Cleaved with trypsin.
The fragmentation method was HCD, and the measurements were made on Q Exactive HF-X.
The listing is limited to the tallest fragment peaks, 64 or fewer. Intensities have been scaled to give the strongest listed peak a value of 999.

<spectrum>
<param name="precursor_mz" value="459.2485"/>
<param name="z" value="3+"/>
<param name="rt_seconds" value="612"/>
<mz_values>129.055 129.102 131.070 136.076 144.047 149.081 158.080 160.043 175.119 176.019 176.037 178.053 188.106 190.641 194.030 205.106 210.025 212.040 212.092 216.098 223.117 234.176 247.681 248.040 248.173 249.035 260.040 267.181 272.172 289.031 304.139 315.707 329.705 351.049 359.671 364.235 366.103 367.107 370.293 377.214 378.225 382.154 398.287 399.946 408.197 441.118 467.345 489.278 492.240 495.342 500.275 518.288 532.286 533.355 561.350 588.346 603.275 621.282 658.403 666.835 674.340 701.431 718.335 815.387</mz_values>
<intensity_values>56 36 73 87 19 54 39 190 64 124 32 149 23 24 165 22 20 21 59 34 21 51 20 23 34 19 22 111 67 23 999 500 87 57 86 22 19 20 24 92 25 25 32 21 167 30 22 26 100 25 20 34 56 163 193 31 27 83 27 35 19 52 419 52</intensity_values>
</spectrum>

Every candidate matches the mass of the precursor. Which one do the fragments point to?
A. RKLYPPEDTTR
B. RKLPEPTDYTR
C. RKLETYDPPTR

A

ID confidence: very strong, 99%
Ions assigned:
* 136.076 = imm Y
* 175.119 = y1
* 190.641 = b3-H2O²⁺
* 272.172 = b4-H2O²⁺
* 329.705 = b5²⁺
* 359.671 = y6²⁺
* 370.293 = a3
* 377.214 = y3
* 398.287 = b3
* 408.197 = y7²⁺
* 492.240 = y4
* 533.355 = a4
* 561.350 = b4
* 603.275 = y5-H2O
* 621.282 = y5
* 658.403 = b5
* 718.335 = y6
* 815.387 = y7